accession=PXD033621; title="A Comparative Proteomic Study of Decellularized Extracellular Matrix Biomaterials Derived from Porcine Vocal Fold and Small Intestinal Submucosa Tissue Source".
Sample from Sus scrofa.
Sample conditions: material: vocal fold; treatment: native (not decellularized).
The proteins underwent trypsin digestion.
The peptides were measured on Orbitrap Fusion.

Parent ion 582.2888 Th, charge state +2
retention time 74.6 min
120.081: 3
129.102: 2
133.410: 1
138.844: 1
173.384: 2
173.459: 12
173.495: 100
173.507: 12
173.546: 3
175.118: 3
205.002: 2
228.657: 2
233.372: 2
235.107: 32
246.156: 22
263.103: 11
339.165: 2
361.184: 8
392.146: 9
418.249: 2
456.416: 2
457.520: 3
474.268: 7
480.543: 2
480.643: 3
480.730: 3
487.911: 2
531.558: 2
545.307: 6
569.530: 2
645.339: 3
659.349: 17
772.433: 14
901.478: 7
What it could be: {"EDFVELNAAR": 0.90}
PTMs: none
Monoisotopic mass: 1162.5619 Da
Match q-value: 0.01
Species: Sus scrofa
Order taken from the database: E1-F3, V4-A8
Fragment ions: 120.081 is immonium F, 175.118 is y1, 246.156 is y2, 392.146 is b3, 772.433 is y7, 901.478 is y8-H2O